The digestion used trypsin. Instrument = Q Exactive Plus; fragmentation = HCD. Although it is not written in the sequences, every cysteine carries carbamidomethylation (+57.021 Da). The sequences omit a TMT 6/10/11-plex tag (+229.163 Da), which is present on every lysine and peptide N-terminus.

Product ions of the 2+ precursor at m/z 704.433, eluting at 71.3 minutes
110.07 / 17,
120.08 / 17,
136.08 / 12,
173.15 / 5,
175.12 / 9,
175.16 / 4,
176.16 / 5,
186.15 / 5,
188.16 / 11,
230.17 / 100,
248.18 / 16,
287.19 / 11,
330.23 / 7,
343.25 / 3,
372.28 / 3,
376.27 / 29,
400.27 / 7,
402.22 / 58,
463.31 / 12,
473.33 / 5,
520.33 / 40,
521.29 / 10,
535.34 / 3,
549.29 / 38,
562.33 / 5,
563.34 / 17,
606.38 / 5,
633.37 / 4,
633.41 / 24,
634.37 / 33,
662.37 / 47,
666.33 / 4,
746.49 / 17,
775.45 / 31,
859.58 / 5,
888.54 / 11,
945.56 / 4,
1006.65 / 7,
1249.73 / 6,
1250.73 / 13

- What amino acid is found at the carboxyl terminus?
  K, that is, lysine.

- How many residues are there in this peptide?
  It has 9 residues.

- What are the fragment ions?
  {"imm. F": 120.08, "intact tag": 230.17, "b_1": 287.19, "y_1": 376.27, "b_2": 402.22, "y_2": 463.31, "y_3": 520.33, "a_3": 521.29, "b_3": 549.29, "y_4": 633.41, "a_4": 634.37, "b_4": 662.37, "y_5": 746.49, "b_5": 775.45, "y_6": 859.58, "b_6": 888.54, "b_7": 945.56, "y_7": 1006.65}

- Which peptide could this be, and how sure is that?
  GDFIIIGSK (0.99)

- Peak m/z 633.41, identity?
  m/z 633.41 represents y_4, namely the last 4 residues (IGSK), charge 1+.

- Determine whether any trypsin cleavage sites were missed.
  No.

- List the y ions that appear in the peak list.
  y1, y2, y3, y4, y5, y6 and y7.

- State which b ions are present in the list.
  b1, b2, b3, b4, b5, b6 and b7.